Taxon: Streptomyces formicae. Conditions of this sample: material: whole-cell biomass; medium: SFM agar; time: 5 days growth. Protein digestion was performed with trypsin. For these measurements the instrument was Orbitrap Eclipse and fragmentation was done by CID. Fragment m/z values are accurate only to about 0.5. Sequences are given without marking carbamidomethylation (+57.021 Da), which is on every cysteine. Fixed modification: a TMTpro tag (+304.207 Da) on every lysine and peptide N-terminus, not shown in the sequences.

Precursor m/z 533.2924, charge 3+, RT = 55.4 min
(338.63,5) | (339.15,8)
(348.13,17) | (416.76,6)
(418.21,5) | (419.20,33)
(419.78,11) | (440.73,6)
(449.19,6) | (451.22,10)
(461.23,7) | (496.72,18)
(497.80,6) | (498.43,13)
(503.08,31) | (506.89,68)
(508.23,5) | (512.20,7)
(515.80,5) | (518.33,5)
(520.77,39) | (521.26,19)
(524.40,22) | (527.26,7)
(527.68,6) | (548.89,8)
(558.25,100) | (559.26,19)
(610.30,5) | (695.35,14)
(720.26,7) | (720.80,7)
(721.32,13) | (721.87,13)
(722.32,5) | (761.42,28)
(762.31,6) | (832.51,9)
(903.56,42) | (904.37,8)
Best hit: LDLDAAHPQTGR - very high, 99%
Formula: C62[13C]7H113N19[15N]2O22 | Explained intensity: 55% | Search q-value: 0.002 | Protein match: Serine protease (KY5_7358c, A0A291QLI5) | Taxon: Streptomyces formicae | Measured neutral mass: 1596.855 Da | Cleavage: one end was not made by the enzyme
Labelled peaks: 461.23 y4; 558.25 y5; 695.35 y6; 348.13 y6^2; 419.20 y8^2; 418.21 b1; 761.42 b4; 832.51 b5; 903.56 b6; 520.77 b7^2; 339.15 y6-18^2; 524.40 y10-18^2; 559.26 y5 iso1; 762.31 b4 iso1; 904.37 b6 iso1